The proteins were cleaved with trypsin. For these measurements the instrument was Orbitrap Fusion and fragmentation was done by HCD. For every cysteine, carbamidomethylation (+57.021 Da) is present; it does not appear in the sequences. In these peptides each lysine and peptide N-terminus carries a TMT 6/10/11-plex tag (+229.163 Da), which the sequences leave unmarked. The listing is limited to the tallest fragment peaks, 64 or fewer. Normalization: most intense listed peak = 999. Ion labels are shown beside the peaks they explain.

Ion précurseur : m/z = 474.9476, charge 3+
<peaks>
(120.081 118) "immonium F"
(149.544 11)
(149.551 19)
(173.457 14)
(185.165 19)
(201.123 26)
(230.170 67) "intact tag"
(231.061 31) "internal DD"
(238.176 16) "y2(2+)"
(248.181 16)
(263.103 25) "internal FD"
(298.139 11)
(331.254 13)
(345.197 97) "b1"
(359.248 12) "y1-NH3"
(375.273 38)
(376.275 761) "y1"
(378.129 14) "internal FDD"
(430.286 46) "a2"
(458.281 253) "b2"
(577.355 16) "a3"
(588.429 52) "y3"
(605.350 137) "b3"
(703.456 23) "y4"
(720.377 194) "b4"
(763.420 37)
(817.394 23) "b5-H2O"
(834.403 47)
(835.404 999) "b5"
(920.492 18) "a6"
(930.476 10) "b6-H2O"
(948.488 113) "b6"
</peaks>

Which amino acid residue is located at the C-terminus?
Residue: lysine (K).

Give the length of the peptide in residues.
Length: 8 residues.

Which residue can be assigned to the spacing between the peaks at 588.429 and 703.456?
Gap 115.027: aspartate (D), residue mass 115.027.

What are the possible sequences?
DIFDDLVK
Assignment confidence: confident

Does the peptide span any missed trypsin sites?
Missed sites: 0.

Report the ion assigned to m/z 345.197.
The signal at m/z 345.197 corresponds to b1, namely the first residue (D), charge 1+.